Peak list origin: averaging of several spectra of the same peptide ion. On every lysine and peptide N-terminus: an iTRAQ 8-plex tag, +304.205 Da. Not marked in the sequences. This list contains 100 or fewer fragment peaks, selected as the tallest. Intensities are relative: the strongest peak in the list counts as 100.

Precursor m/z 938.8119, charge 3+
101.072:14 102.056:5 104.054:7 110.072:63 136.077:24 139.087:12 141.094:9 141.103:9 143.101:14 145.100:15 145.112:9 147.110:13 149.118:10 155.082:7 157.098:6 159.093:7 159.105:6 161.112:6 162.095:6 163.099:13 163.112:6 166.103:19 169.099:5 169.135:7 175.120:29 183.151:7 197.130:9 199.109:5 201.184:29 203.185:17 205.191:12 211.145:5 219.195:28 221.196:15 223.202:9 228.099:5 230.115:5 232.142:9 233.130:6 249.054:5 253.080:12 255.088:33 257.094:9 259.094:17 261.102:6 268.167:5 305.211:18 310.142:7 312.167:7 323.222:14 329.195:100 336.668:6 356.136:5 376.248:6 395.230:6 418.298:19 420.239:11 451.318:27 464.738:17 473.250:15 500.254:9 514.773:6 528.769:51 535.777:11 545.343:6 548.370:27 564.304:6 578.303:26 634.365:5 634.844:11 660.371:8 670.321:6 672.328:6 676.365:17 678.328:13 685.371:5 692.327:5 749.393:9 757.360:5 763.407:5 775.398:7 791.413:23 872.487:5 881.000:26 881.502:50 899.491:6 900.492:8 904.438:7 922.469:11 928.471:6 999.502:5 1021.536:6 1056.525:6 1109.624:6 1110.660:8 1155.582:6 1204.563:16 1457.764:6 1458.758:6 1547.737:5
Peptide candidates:
1) DEELHQVLTQIGSGVFSPEDPGR (prob. 99%)
PTMs: only the fixed ones | Molecular formula: C115[13C]7H192N33[15N]O42 | Calculated mass: 2813.4139 Da | Cleavages seen: 16 of 22 | Protein: Glycogen phosphorylase (glgP, P0AC86) | Residues: 717-739 | Species: Escherichia coli | Order not shown by the fragments: G12-V15, P18-D20
Peak identities: imm(Q) at 101.072; imm(E) at 102.056; imm(H) at 110.072; y1 at 175.120; y2 at 232.142; intact tag at 305.211; y3-NH3 at 312.167; y3 at 329.195; b1 at 420.239; b5^2 at 464.738; b6^2 at 528.769; b7^2 at 578.303; b8^2 at 634.844; y6 at 670.321; b9-H2O^2 at 676.365; b3 at 678.328; b9^2 at 685.371; b10^2 at 749.393; y7 at 757.360; a4 at 763.407; b4 at 791.413; y8 at 904.438; b5 at 928.471; b6 at 1056.525; b7 at 1155.582; y12 at 1204.563

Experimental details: This sample is of Escherichia coli origin. The spectra were recorded with HCD fragmentation.